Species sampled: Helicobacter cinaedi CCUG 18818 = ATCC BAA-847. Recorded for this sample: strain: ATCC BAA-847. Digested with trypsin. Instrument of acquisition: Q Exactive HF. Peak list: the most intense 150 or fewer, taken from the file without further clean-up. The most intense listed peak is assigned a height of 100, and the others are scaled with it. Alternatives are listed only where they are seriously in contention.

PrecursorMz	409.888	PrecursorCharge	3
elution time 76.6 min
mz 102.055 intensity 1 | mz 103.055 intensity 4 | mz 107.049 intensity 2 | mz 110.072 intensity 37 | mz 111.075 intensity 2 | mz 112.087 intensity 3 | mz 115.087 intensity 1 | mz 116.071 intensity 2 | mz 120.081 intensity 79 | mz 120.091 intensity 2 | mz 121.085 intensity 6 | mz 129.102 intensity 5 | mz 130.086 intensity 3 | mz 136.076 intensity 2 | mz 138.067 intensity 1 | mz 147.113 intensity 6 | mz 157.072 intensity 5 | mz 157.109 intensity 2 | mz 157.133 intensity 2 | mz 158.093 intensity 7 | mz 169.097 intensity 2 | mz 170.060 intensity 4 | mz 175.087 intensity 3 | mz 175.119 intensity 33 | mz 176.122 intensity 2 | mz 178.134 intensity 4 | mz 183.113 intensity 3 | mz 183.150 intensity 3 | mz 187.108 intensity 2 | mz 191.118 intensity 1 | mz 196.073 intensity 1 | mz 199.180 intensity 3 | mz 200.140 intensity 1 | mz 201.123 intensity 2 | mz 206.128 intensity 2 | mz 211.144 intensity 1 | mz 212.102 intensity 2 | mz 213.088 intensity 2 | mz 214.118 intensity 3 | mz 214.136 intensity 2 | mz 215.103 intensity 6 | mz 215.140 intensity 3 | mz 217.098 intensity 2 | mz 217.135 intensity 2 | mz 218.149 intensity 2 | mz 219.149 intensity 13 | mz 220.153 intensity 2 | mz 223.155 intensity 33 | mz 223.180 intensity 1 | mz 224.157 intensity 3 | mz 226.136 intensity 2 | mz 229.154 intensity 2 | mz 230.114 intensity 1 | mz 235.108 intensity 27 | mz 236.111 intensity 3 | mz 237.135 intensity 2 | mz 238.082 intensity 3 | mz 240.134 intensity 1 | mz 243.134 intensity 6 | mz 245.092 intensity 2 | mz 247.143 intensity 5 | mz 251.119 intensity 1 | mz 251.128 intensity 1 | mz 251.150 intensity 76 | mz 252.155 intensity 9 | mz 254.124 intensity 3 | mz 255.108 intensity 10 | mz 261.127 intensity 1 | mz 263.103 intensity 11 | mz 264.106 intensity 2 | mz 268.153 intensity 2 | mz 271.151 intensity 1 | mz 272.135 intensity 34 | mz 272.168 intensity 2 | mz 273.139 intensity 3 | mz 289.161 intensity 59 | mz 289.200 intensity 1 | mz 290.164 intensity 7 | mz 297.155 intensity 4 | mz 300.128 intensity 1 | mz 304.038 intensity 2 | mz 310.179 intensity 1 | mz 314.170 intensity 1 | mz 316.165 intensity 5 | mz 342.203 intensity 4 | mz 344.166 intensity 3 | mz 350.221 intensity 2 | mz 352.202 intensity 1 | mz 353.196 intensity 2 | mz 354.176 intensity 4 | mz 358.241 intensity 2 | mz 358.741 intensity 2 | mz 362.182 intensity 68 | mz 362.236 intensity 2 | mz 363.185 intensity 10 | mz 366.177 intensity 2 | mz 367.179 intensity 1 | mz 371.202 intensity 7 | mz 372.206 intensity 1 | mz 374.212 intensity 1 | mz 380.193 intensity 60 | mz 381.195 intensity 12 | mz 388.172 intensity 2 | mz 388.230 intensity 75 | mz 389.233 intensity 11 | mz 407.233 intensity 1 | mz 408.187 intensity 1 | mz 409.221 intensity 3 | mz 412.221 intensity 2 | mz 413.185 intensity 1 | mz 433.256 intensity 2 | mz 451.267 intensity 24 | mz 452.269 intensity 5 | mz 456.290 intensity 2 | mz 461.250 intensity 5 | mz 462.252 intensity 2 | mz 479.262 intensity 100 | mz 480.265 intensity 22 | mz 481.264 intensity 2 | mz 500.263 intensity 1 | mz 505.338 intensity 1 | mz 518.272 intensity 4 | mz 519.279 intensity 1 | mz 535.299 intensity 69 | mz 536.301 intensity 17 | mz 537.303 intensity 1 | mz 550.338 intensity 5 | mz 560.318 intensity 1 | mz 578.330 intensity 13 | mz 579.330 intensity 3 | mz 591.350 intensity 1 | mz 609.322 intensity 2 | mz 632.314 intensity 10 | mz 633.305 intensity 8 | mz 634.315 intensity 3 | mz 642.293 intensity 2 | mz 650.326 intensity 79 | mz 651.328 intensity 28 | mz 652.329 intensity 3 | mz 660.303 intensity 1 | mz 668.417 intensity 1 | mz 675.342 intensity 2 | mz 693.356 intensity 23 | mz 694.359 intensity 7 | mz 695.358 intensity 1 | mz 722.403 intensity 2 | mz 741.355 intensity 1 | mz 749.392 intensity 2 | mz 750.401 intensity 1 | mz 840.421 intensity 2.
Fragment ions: y1 +R = 175.119, y2 +N = 289.161, y3 +V = 388.230, y4 +F = 535.299, y4++ = 268.153, y5 +D = 650.326, y6 +V = 749.392, b2 +HL = 251.150, b3 +E = 380.193, b4 +V = 479.262, b4++ = 240.134, b5 +V = 578.330, b6 +D = 693.356, b7 +F = 840.421, y1-H2O = 157.109, y1-NH3 = 158.093, y2-H2O = 271.151, y2-NH3 = 272.135, y3-NH3 = 371.202, y4-NH3 = 518.272, y5-H2O = 632.314, b3-H2O = 362.182, b4-H2O = 461.250, b5-H2O = 560.318, b6-H2O = 675.342, a2 = 223.155, a4 = 451.267, a5 = 550.338, VD-CO internal = 187.108, VN internal = 214.118, VD internal = 215.103, LE-CO internal = 215.140, FV-CO internal = 219.149, DF-CO internal = 235.108, LE internal = 243.134, FV internal = 247.143, DF internal = 263.103, VVD internal = 314.170, LEV internal = 342.203, E immonium = 102.055, H immonium = 110.072, R-NH3 immonium = 112.087, F immonium = 120.081, H immonium 13C = 111.075, F immonium 13C = 121.085, y1 13C = 176.122, FV-CO internal 13C = 220.153, a2 13C = 224.157, DF-CO internal 13C = 236.111, b2 13C = 252.155, DF internal 13C = 264.106, y2-NH3 13C = 273.139, y2 13C = 290.164, b3-H2O 13C = 363.185, y3-NH3 13C = 372.206, b3 13C = 381.195, y3 13C = 389.233, a4 13C = 452.269, b4-H2O 13C = 462.252, b4 13C = 480.265, b4 13C2 = 481.264, y4-NH3 13C = 519.279, y4 13C = 536.301, y4 13C2 = 537.303, b5 13C = 579.330, y5 13C = 651.328, y5 13C2 = 652.329, b6 13C = 694.359, b6 13C2 = 695.358, y6 13C = 750.401
Peptide matches:
#1 HLEVVDFVNR - confident
Explained intensity: 86%; Observed mass: 1226.642 Da